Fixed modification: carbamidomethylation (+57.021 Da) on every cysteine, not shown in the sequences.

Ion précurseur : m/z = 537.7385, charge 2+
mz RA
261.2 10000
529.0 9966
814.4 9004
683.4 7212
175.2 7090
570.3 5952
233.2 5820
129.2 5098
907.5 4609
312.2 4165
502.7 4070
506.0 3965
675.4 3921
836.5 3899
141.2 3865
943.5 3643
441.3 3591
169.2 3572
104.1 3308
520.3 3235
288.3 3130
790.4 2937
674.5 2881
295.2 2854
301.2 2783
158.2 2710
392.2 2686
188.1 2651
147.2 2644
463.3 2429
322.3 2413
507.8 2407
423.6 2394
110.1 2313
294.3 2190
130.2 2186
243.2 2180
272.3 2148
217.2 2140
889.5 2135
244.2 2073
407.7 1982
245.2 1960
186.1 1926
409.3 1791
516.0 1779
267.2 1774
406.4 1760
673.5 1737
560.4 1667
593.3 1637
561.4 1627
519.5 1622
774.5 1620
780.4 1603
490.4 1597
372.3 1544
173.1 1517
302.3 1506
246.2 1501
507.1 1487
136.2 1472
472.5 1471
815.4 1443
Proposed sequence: MEMLEEHR
Reliability: secure
Formula: C43H71N13O15S2
Matched intensity: 44%
Stretches of unproven order: none
Fragment assignments: 261.2 b2, 529.0 prec-H2O 2+, 814.4 y6, 683.4 y5, 175.2 y1, 570.3 y4, 233.2 a2, 312.2 y2, 943.5 y7, 441.3 y3, 295.2 y2-NH3, 158.2 y1-NH3, 392.2 b3, 110.1 imm. H, 294.3 y2-H2O, 243.2 b2-H2O, 407.7 y6 2+, 472.5 y7 2+, 815.4 y6 isotope

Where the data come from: The sample was obtained from Salmonella phage SPN3US. Experimental condition: material: cells; medium: M9CA medium with glucose. Cleaved with trypsin. MS instrument: Orbitrap Fusion Lumos. Fragment tolerance: 0.5 m/z.